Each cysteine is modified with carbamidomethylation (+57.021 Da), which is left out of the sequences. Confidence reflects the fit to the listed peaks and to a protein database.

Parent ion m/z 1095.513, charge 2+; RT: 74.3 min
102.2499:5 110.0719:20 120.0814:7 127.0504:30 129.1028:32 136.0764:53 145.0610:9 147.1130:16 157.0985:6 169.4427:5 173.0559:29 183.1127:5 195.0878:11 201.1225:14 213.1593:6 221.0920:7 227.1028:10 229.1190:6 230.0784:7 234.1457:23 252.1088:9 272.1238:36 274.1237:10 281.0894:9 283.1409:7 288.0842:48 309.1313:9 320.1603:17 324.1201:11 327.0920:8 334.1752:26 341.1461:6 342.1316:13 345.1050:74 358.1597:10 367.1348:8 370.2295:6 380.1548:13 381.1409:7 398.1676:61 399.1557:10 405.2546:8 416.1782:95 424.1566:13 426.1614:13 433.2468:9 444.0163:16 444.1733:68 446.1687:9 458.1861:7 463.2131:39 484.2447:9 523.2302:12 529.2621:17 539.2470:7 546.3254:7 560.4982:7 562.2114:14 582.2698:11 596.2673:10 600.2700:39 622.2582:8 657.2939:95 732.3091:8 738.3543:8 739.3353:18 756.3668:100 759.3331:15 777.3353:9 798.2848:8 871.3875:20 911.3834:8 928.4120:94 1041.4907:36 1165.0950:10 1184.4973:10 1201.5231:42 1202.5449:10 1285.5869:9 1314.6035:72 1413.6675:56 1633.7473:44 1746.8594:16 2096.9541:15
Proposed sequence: N(deam)GDGVLGYVLCIGDVGHNDSK, 98%
Mods: deamidation on N1
Monoisotopic mass: 2189.0059 Da
Explained intensity: 78%
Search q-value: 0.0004
From protein: Glucose/galactose-binding lipoprotein (HMPREF9195_01199, A0AA87NS62)
Neutral mass: 2189.011 Da
Residues the ladder does not order: N1-G2, G7-Y8, N18-D19
Matched peaks: 147.1130 y1; 234.1457 y2; 463.2131 y4; 600.2700 y5; 657.2939 y6; 756.3668 y7; 871.3875 y8; 928.4120 y9; 1041.4907 y10; 1201.5231 y11; 1314.6035 y12; 1413.6675 y13; 1633.7473 y15; 1746.8594 y16; 173.0559 b2; 288.0842 b3; 345.1050 b4; 444.1733 b5; 777.3353 b8; 129.1028 y1-H2O; 582.2698 y5-H2O; 738.3543 y7-H2O; 739.3353 y7-NH3; 911.3834 y9-NH3; 1184.4973 y11-NH3; 327.0920 b4-H2O; 426.1614 b5-H2O; 539.2470 b6-H2O; 596.2673 b7-H2O; 759.3331 b8-H2O; 145.0610 a2; 416.1782 a5; 157.0985 GV internal; 195.0878 GH internal; 213.1593 VL internal; 221.0920 GY internal; 230.0784 ND internal; 252.1088 HN internal; 272.1238 DGV internal; 274.1237 LC internal; 309.1313 GHN internal; 320.1603 GYV internal; 334.1752 LGY internal; 367.1348 HND internal; 424.1566 GHND internal; 433.2468 VLGY internal; 446.1687 CIGD internal; 110.0719 imm(H); 136.0764 imm(Y)

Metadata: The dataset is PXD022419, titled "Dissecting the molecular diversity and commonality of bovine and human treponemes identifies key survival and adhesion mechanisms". Protein digestion was performed with trypsin. Recorded on Q Exactive.